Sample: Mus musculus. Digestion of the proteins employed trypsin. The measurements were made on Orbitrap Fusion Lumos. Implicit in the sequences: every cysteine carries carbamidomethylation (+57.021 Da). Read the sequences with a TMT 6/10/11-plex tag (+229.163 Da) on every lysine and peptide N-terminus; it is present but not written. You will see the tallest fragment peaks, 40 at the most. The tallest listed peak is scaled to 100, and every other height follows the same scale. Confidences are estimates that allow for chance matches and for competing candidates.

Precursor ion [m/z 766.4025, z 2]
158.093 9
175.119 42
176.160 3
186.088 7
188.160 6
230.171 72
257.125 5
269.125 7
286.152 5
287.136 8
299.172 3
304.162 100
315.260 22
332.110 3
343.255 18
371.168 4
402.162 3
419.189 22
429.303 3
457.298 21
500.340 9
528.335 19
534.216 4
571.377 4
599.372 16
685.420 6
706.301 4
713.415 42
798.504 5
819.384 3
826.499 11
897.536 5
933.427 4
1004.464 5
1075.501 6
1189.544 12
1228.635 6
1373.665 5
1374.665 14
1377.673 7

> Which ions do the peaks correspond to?
175.119	y_1 +R
304.162	y_2 +E
419.189	y_3 +D
534.216	y_4 +D
706.301	y_6 +AT
819.384	y_7 +I
933.427	y_8 +N
1004.464	y_9 +A
1075.501	y_10 +A
1189.544	y_11 +N
343.255	b_1 +I
457.298	b_2 +N
528.335	b_3 +A
599.372	b_4 +A
713.415	b_5 +N
826.499	b_6 +I
897.536	b_7 +A
1228.635	b_10 +TDD
158.093	y_1-NH3
286.152	y_2-H2O
287.136	y_2-NH3
402.162	y_3-NH3
315.260	a_1
429.303	a_2
500.340	a_3
571.377	a_4
685.420	a_5
798.504	a_6
186.088	int NA
257.125	int NAA
299.172	int ANI
332.110	int TDD
371.168	int NAAN
230.171	whole tag

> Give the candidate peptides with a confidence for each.
INAANIATDDER (confident)